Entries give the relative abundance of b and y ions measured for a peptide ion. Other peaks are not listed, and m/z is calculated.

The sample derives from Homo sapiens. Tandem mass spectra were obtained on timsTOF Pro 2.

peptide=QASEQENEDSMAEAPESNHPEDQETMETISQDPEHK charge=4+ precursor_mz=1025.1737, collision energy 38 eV
413.214 83 y3+
416.178 61 b4+
510.267 91 y4+
544.236 44 b5+
625.294 19 y5+
673.279 22 b6+
708.327 100 y12++
787.322 22 b7+
840.385 68 y7+
953.469 43 y8+
1031.391 41 b9+
1054.516 63 y9+
1289.554 19 y22++
1389.593 22 y24++

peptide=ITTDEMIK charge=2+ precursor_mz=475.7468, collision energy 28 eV
215.139 20 b2+
260.197 30 y2+
391.237 18 y3+
431.214 18 b4+
520.280 32 y4+
635.307 46 y5+
691.297 20 b6+
736.355 100 y6+
837.402 62 y7+

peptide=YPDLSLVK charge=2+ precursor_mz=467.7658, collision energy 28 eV
246.181 18 y2+
261.123 48 b2+
359.265 59 y3+
446.297 88 y4+
559.381 27 y5+
576.266 45 b5+
674.408 74 y6+
771.461 100 y7+

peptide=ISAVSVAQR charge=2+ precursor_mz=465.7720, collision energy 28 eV
272.160 6 b3+
374.215 12 y3+
473.283 14 y4+
560.315 100 y5+
659.383 43 y6+
730.421 38 y7+
817.453 58 y8+

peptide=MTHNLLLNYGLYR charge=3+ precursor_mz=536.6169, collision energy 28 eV
338.182 25 y2+
370.154 37 b3+
451.266 37 y3+
469.250 13 b8++
484.197 29 b4+
508.288 100 y4+
597.281 88 b5+
671.351 64 y5+
710.365 52 b6+
785.394 84 y6+
823.449 27 b7+
898.478 33 y7+
937.492 38 b8+

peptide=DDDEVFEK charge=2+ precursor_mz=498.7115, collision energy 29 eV
231.061 30 b2+
276.155 23 y2+
346.088 25 b3+
423.224 100 y3+
475.131 12 b4+
522.292 61 y4+
574.199 5 b5+
651.335 63 y5+
721.268 26 b6+
766.362 30 y6+
881.389 34 y7+